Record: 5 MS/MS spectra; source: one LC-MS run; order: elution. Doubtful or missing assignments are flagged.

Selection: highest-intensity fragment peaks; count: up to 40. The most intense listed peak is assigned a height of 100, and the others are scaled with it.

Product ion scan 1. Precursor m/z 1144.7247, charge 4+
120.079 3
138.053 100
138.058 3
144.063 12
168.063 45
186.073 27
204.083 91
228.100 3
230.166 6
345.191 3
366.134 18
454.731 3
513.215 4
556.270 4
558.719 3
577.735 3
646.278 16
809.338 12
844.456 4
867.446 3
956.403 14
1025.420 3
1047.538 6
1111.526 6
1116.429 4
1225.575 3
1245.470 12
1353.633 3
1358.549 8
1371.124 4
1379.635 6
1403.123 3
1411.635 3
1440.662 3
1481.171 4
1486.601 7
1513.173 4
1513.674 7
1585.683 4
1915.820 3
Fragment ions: 454.731 y6^2 | 345.191 b1 | 646.278 b4 | 809.338 b5 | 956.403 b6 | 1116.429 b7 | 1245.470 b8 | 1585.683 b11 | 844.456 y6-64 | 138.053 oxonium HexNAc fragment | 144.063 oxonium HexNAc fragment | 168.063 oxonium HexNAc-2H2O | 186.073 oxonium HexNAc-H2O | 204.083 oxonium HexNAc | 366.134 oxonium HexHexNAc | 1411.635 Y0^2 | 1513.173 Y1^2 | 120.079 F immonium | 230.166 tag ion | 1513.674 Y1^2 isotope
Proposed peptides:
  [TMT6plex]-DEGDYFC[Carbamidomethyl]ELQVSGANPM[Oxidation]SSNK[TMT6plex], glycosylated (about 1753 Da of glycan, composition uncertain), taking the precursor as the M+1 isotope peak, 0.90

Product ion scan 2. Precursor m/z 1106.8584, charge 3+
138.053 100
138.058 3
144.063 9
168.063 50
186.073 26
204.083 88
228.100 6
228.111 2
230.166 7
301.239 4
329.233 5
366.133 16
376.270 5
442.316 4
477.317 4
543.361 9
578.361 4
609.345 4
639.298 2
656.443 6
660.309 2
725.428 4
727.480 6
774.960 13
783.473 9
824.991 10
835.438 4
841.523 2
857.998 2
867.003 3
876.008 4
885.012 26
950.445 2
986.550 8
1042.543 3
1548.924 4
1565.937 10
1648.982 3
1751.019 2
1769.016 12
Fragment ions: 376.270 y1 | 477.317 y2 | 578.361 y3 | 725.428 y4 | 329.233 b1 | 442.316 b2 | 543.361 b3 | 656.443 b4 | 727.480 b5 | 841.523 b6 | 301.239 a1 | 138.053 oxonium HexNAc fragment | 144.063 oxonium HexNAc fragment | 168.063 oxonium HexNAc-2H2O | 186.073 oxonium HexNAc-H2O | 204.083 oxonium HexNAc | 366.133 oxonium HexHexNAc | 783.473 Y0^2 | 885.012 Y1^2 | 986.550 Y2^2 | 1565.937 Y0 | 1769.016 Y1 | 230.166 tag ion
Proposed peptides:
  [TMT6plex]-VLTLANFTTK[TMT6plex], glycosylated (about 1753 Da of glycan, composition uncertain), 0.90

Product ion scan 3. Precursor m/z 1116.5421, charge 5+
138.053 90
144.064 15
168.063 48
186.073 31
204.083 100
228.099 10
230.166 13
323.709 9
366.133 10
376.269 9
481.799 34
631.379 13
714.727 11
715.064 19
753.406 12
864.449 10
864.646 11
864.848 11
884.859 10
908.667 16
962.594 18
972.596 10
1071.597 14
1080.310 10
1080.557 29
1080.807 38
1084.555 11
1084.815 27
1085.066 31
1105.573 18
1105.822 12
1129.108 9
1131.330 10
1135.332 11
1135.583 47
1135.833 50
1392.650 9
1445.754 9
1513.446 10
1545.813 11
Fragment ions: 376.269 y1 | 972.596 y6 | 1071.597 y14^2 | 1129.108 y15^2 | 962.594 b4 | 481.799 b4^2 | 631.379 b6^2 | 138.053 oxonium HexNAc fragment | 144.064 oxonium HexNAc fragment | 168.063 oxonium HexNAc-2H2O | 186.073 oxonium HexNAc-H2O | 204.083 oxonium HexNAc | 366.133 oxonium HexHexNAc | 1135.332 Y1^4 | 1445.754 Y0^3 | 1513.446 Y1^3 | 230.166 tag ion | 1135.583 Y1^4 isotope | 1135.833 Y1^4 2nd isotope
Proposed peptides:
  [TMT6plex]-FK[TMT6plex]LDWLGNC[Carbamidomethyl]SGLNDDSYGYREGK[TMT6plex]PC[Carbamidomethyl]IIIK[TMT6plex] carrying about 1241 Da of N-glycan of unsettled composition, taking the precursor as the M+2 isotope peak, 0.90

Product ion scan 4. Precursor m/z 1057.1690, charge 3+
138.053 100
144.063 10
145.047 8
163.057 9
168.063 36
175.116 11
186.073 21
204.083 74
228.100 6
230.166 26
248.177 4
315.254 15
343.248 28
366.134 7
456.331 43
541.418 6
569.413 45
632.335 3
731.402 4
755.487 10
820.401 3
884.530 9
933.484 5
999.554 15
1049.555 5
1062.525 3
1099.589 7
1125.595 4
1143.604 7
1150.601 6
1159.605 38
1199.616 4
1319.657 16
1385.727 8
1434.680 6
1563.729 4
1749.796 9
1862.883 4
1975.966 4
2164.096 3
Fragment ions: nothing assigned
Proposed peptides: not identified

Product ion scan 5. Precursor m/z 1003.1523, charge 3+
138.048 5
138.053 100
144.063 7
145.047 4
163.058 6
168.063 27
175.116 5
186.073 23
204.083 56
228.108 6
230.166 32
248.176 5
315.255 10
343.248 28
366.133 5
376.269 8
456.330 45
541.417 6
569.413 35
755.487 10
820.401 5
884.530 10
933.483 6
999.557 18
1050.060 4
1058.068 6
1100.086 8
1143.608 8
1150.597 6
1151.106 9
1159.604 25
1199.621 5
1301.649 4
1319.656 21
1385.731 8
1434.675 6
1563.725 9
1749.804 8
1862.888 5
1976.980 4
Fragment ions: 175.116 y1 | 343.248 b1 | 456.330 b2 | 569.413 b3 | 755.487 b4 | 884.530 b5 | 999.557 b6 | 1143.608 b8 | 1385.731 b10 | 315.255 a1 | 541.417 a3 | 138.053 oxonium HexNAc fragment | 144.063 oxonium HexNAc fragment | 168.063 oxonium HexNAc-2H2O | 186.073 oxonium HexNAc-H2O | 204.083 oxonium HexNAc | 366.133 oxonium HexHexNAc | 1058.068 Y0^2 | 1159.604 Y1^2 | 230.166 tag ion
Proposed peptides:
  [TMT6plex]-ILIWEDGSLEINNITR plus an N-glycan near 892 Da; its composition is open, 0.90

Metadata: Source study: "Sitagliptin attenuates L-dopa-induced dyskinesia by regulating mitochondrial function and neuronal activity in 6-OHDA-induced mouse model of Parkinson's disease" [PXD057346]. The analysed material came from Mus musculus. Striatal proteins digested on S-Trap with trypsin/LysC, TMT 11-plex labelled, pooled, high-pH reversed-phase fractionated into 24 fractions; nanoLC on C18 with Orbitrap Exploris 240 plus FAIMS Pro (CV -45/-60), HCD MS/MS. The proteins were cleaved with trypsin. The spectra come from Orbitrap Exploris 240, and fragmentation was by HCD.